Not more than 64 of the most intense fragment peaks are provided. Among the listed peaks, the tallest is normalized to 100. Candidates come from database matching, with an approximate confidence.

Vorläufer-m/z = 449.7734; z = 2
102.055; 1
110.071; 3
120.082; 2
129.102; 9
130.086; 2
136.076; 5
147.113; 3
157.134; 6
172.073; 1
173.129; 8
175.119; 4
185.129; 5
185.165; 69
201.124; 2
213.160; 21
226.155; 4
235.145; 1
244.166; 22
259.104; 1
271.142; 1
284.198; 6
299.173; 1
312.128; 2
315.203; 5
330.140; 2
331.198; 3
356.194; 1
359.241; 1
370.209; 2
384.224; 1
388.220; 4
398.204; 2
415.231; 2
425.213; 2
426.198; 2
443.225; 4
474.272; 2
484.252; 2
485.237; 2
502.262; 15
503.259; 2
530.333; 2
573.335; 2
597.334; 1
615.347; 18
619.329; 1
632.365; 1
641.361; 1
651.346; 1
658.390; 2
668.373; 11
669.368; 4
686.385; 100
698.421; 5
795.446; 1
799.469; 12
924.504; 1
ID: VIAINGSPK, 0.99
Elemental formula: C40H71N11O12
Monoisotopic mass: 897.5284 Da
Precursor mass error: +4.3 ppm
Backbone bonds with an ion: 8 of 8
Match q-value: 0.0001
Protein's organism: Methanococcus maripaludis
Observed mass: 897.532 Da
Order not shown by the fragments: none
Labelled peaks:
102.055; 1 n/a
110.071; 3 n/a
120.082; 2 n/a
129.102; 9 y(1)-H2O
130.086; 2 y(1)-NH3
136.076; 5 n/a
147.113; 3 y(1)
157.134; 6 IA-CO internal
172.073; 1 NG internal
173.129; 8 n/a
175.119; 4 n/a
185.129; 5 IA internal
185.165; 69 a(2)
201.124; 2 n/a
213.160; 21 b(2)
226.155; 4 y(2)-H2O
235.145; 1 n/a
244.166; 22 y(2)
259.104; 1 NGS internal
271.142; 1 n/a
284.198; 6 b(3)
299.173; 1 y(6)-H2O^2
312.128; 2 n/a
315.203; 5 n/a
330.140; 2 n/a
331.198; 3 y(3)
356.194; 1 AING internal
359.241; 1 n/a
370.209; 2 y(4)-H2O
384.224; 1 n/a
388.220; 4 y(4)
398.204; 2 n/a
415.231; 2 n/a
425.213; 2 n/a
426.198; 2 n/a
443.225; 4 n/a
474.272; 2 n/a
484.252; 2 y(5)-H2O
485.237; 2 y(5)-NH3
502.262; 15 y(5)
503.259; 2 n/a
530.333; 2 n/a
573.335; 2 n/a
597.334; 1 y(6)-H2O
615.347; 18 y(6)
619.329; 1 n/a
632.365; 1 n/a
641.361; 1 n/a
651.346; 1 n/a
658.390; 2 n/a
668.373; 11 y(7)-H2O
669.368; 4 n/a
686.385; 100 y(7)
698.421; 5 n/a
795.446; 1 n/a
799.469; 12 y(8)
924.504; 1 n/a

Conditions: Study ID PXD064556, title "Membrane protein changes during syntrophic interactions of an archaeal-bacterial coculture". Species in the dataset: Nitratidesulfovibrio vulgaris str. Hildenborough and Methanococcus maripaludis S2. Sample conditions: treatment: monoculture; material: whole cells; medium: CCMA medium, anaerobic, 37 °C; time: stationary phase. The proteins had been digested by trypsin. The mass spectrometer used was Orbitrap Exploris 480, with HCD as the fragmentation method.